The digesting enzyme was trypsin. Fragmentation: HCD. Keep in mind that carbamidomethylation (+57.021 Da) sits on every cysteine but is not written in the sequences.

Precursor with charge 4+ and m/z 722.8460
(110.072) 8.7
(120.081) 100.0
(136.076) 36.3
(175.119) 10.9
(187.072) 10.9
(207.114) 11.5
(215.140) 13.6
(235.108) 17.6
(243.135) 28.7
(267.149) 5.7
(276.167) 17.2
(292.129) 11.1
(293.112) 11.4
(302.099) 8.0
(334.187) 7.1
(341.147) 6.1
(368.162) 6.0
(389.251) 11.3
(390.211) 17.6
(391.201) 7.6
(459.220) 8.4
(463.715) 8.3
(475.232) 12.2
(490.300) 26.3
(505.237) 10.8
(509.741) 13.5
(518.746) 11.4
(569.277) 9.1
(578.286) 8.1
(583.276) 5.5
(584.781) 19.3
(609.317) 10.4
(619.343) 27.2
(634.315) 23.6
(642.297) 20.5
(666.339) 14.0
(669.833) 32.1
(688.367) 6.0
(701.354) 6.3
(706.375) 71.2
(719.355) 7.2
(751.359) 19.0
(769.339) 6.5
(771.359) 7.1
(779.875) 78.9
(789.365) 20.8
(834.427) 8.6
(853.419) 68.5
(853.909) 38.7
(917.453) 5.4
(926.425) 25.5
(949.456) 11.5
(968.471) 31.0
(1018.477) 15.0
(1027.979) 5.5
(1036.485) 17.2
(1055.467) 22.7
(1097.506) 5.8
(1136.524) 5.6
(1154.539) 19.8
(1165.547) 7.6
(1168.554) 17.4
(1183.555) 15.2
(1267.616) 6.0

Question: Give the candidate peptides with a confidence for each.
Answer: PVHFQGPADSFFGYAVLEHFHDNTR, 0.99

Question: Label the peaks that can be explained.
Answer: [(110.072, "imm(H)"), (120.081, "imm(F)"), (136.076, "imm(Y)"), (175.119, "y1"), (187.072, "internal AD"), (207.114, "internal SF-CO"), (215.140, "internal LE-CO"), (235.108, "internal SF"), (243.135, "internal LE"), (276.167, "y2"), (292.129, "internal GYA"), (334.187, "b3"), (341.147, "internal GPAD"), (368.162, "internal FGY"), (390.211, "y3"), (391.201, "internal GYAV"), (463.715, "y7^2+"), (475.232, "b9^2+"), (505.237, "y4"), (509.741, "b10-H2O^2+"), (518.746, "b10^2+"), (569.277, "y14^3+"), (583.276, "b11-H2O^2+"), (584.781, "y9^2+"), (609.317, "b5"), (634.315, "y10^2+"), (642.297, "y5"), (666.339, "b6"), (669.833, "y11^2+"), (751.359, "y12^2+"), (771.359, "y6-H2O"), (779.875, "y13^2+"), (789.365, "y6"), (834.427, "b8"), (917.453, "b17^2+"), (926.425, "y7"), (949.456, "b9"), (1018.477, "b10-H2O"), (1027.979, "y17^2+"), (1036.485, "b10"), (1055.467, "y8"), (1165.547, "b11-H2O"), (1168.554, "y9"), (1183.555, "b11"), (1267.616, "y10")]